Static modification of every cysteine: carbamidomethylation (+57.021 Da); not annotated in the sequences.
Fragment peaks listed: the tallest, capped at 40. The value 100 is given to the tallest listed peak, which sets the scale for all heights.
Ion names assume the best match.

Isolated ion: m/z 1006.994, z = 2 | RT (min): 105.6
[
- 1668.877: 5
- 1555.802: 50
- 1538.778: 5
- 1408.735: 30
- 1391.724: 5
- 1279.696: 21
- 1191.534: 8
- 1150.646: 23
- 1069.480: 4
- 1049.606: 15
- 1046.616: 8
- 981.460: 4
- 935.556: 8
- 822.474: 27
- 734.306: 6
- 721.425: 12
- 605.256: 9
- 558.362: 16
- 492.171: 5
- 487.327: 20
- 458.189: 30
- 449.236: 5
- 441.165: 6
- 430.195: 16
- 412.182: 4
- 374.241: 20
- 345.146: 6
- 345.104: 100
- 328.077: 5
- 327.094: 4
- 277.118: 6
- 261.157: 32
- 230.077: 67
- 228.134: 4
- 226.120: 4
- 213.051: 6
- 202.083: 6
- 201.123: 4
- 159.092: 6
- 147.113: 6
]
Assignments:
y1 +K: 147.113
y2 +N: 261.157
y3 +I: 374.241
y4 +L: 487.327
y5 +A: 558.362
y6 +Y: 721.425
y7 +T: 822.474
y8 +I: 935.556
y9 +N: 1049.606
y10 +T: 1150.646
y11 +E: 1279.696
y12 +E: 1408.735
y13 +F: 1555.802
y14 +I: 1668.877
b2 +ND: 230.077
b3 +D: 345.104
b4 +I: 458.189
b5 +F: 605.256
b6 +E: 734.306
y13-NH3: 1538.778
b2-NH3: 213.051
b3-H2O: 327.094
b3-NH3: 328.077
b4-NH3: 441.165
a2: 202.083
a4: 430.195
int(NI): 228.134
int(FE): 277.118
Interpretation: NDDIFEETNITYALINK [confident, 99%]
PTMs: none | Calculated monoisotopic mass: 2011.9739 Da | Share of listed intensity explained: 90% | Cleavages seen: 15 of 16 | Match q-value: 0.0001 | From protein: Nucleolar pre-ribosomal-associated protein 2 (URB2, P47108) | Location: 600-616 | Taxon: Saccharomyces cerevisiae

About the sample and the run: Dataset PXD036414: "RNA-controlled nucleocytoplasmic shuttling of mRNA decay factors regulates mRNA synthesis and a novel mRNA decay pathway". Sample from Saccharomyces cerevisiae. Experimental condition: treatment: anti-FLAG pull-down (bait Xrn1-FLAG); extract: SDS-PAGE in-gel tryptic digest. Enzyme: trypsin. Spectra from Q Exactive, fragmentation method HCD.